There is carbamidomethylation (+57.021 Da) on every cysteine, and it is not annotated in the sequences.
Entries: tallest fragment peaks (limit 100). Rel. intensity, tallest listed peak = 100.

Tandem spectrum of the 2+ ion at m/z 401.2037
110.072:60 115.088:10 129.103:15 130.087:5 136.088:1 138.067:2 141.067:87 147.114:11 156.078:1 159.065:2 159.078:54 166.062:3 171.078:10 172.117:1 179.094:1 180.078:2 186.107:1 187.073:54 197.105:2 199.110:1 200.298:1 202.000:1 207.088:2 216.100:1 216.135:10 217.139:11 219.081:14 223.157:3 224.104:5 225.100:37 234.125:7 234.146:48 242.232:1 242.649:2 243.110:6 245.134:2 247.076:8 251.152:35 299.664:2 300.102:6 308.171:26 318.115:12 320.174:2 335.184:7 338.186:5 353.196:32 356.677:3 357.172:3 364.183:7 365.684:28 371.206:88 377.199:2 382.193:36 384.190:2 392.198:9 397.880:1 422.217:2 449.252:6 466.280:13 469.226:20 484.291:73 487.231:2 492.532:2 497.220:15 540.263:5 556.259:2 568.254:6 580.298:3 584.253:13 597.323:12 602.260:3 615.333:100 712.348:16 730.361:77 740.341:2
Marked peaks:
110.072: H immonium
129.103: y(1)-H2O
130.087: y(1)-NH3
147.114: y(1)
159.078: a(2)
187.073: b(2)
197.105: internal HS-CO
207.088: internal HS-H2O
216.135: y(2)-H2O
217.139: internal ML-CO
219.081: internal DM-CO
223.157: internal LH-CO
225.100: internal HS
234.146: y(2)
242.649: y(4)++
245.134: internal ML
247.076: internal DM
251.152: internal LH
300.102: b(3)-H2O
308.171: y(5)++
318.115: b(3)
320.174: internal LHS-H2O
338.186: internal LHS
353.196: y(3)-H2O
356.677: y(6)-H2O++
357.172: y(6)-NH3++
365.684: y(6)++
371.206: y(3)
382.193: internal MLH
392.198: precursor-H2O++
466.280: y(4)-H2O
469.226: internal MLHS
484.291: y(4)
497.220: internal DMLH
540.263: a(5)
568.254: b(5)
597.323: y(5)-H2O
615.333: y(5)
712.348: y(6)-H2O
730.361: y(6)
Ranking:
#1 ADMLHSK (confidence 0.99)
Mods: none | Theoretical neutral mass: 800.3851 Da | Precursor error: +9.7 ppm | From protein: Ermin (ERMN, Q8TAM6) | Protein's organism: Homo sapiens | Neutral mass: 800.393 Da | Order not fixed by the main ion series: none

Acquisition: This one is from Homo sapiens. Fragmentation | HCD.